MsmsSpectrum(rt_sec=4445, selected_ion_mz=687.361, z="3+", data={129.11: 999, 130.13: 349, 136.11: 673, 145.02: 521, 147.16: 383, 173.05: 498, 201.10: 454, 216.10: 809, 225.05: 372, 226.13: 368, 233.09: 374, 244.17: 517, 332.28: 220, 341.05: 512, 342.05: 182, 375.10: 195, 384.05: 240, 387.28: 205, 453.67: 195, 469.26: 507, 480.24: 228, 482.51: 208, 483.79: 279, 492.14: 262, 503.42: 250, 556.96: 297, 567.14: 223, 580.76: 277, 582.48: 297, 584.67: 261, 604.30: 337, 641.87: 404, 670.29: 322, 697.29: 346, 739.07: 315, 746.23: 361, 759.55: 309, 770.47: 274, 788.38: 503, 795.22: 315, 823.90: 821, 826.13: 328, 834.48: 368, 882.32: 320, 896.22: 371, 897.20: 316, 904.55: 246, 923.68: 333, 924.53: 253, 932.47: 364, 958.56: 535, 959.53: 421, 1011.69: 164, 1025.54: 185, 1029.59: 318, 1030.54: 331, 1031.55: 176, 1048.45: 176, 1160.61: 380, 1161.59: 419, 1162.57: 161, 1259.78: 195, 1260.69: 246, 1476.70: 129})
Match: SGAAQGLSEVMAGLGVEKLDK, very strong
PTMs: none | Theoretical neutral mass: 2059.0620 Da | Intensity explained: 32% | Cleavages seen: 12 of 20 | Measured neutral mass: 2059.061 Da | Residues the ladder does not order: S1-G2, A4-Q5, L7-E9, G13-L14, G15-E17, L19-D20
Matched peaks:
129.11  y1-H2O
823.90  y16(2+)
216.10  b3
958.56  y9
145.02  b2
788.38  y7
147.16  y1
1160.61  y11
1029.59  y10
795.22  y15(2+)
580.76  y11(2+) or b13(2+)
770.47  y7-H2O or b17-H2O(2+)
503.42  y4
480.24  y9(2+)
1259.78  y12
375.10  y3

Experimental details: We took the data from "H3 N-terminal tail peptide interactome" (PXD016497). Taxonomy: Xenopus laevis. The sample: material: egg extract; extract: biotinylated H3.3 N-terminal tail peptide pull-down, streptavidin beads. Proteins were subjected to digestion with trypsin. Spectra were recorded on Orbitrap Fusion using HCD fragmentation. Fragment masses are of low resolution, good to about 0.5 m/z.